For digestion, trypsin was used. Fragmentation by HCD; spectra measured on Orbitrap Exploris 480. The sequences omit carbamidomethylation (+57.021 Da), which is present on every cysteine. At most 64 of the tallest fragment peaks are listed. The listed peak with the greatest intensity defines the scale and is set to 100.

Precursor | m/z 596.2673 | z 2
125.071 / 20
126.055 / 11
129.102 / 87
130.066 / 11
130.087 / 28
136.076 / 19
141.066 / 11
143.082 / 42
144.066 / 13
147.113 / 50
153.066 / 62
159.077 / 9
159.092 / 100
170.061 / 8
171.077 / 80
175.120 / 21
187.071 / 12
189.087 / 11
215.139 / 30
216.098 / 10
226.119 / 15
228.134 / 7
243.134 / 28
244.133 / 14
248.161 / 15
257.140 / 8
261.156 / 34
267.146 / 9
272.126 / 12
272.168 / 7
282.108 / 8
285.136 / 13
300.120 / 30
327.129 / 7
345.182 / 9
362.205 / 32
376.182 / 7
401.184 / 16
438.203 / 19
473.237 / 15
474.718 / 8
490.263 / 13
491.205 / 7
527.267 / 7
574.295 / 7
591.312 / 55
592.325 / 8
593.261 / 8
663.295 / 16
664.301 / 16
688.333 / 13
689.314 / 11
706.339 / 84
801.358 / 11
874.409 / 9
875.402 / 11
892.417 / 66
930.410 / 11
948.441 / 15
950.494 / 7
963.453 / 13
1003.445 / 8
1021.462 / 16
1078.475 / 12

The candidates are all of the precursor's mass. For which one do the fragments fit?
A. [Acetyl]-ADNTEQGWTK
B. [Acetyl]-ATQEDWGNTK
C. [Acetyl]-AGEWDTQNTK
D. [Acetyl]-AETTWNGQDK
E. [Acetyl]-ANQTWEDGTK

C; [Acetyl]-AGEWDTQNTK.

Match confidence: 0.90
Assignments:
y1: 147.113
y2: 248.161
y3: 362.205
y4: 490.263
y5: 591.312
y6: 706.339
y7: 892.417
y8: 1021.462
y9: 1078.475
b2: 171.077
b3: 300.120
y1-H2O: 129.102
y1-NH3: 130.087
y3-NH3: 345.182
y4-NH3: 473.237
y6-H2O: 688.333
y6-NH3: 689.314
y7-H2O: 874.409
y7-NH3++: 438.203
y8-H2O: 1003.445
b2-H2O: 153.066
b3-H2O: 282.108
a2: 143.082
a3: 272.126
internal GE-CO: 159.077
internal GE: 187.071
internal NT: 216.098
W immonium: 159.092